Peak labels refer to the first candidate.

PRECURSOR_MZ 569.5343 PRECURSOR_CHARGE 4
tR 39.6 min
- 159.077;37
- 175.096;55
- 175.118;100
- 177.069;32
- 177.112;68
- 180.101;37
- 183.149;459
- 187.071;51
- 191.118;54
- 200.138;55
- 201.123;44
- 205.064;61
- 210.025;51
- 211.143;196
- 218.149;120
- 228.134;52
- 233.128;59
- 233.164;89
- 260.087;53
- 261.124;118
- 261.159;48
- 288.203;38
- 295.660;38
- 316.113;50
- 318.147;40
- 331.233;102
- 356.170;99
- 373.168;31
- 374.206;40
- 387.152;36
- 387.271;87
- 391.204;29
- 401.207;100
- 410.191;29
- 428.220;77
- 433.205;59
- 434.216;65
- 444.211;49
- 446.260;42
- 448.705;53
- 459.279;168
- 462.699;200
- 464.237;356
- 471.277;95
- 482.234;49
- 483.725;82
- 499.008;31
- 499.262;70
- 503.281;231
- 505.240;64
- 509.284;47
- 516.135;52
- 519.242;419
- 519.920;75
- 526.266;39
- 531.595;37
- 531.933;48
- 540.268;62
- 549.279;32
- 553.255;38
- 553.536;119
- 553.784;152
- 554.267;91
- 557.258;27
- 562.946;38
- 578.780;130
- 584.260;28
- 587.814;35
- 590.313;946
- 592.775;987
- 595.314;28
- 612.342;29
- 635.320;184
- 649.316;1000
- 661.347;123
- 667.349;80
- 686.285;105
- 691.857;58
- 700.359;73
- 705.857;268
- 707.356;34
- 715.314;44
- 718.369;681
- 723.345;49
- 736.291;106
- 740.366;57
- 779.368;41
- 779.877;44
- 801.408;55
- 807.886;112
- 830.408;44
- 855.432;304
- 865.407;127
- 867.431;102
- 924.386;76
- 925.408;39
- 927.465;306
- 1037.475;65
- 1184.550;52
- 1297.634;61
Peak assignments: 218.149 y2, 331.233 y3, 446.260 y4, 503.281 y5, 590.313 y6, 295.660 y6^2, 661.347 y7, 718.369 y8, 865.407 y9, 433.205 y9^2, 356.170 b3, 686.285 b6, 924.386 b8, 462.699 b8^2, 1037.475 b9, 519.242 b9^2, 1184.550 b10, 592.775 b10^2, 1297.634 b11, 649.316 b11^2, 705.857 b12^2, 779.368 b13^2, 519.920 b13^3, 807.886 b14^2, 200.138 y2-H2O, 201.123 y2-NH3, 700.359 y8-H2O, 801.408 y9-CH4SO, 401.207 y9-CH4SO^2, 553.255 b5-H2O, 584.260 b10-NH3^2, 191.118 a2, 553.536 precursor-CH4SO^4, 159.077 int(AS), 177.069 int(M(+15.99)G-CO), 205.064 int(M(+15.99)G), 233.164 int(IF-CO), 260.087 int(SGD), 261.124 int(IM(+15.99)), 261.159 int(IF), 318.147 int(IM(+15.99)G), 373.168 int(SGDL), 374.206 int(IIM(+15.99)), 499.262 int(THIF), 553.784 precursor-CH4SO^4+i, 779.877 b13^2+i
Best candidate: AFHQSDTHIFIIM(+15.99)GASGDLAK (prob. 0.99)
PTMs: oxidation on M13
Error: -1.0 ppm
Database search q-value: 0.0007
Species: Homo sapiens
Observed mass: 2274.108 Da
Residues whose order the peaks leave open: A1-H3, Q4-D6, T7-H8, A20-K21

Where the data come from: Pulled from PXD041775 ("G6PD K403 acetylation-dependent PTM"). Sample from Homo sapiens. Experimental condition: strain: HEK293T; material: immunoprecipitated Flag-tagged G6PD (gel band); extract: anti-Flag immunoprecipitation, in-gel tryptic digest. Digestion: trypsin. Precursors were fragmented using HCD; instrument: Q Exactive.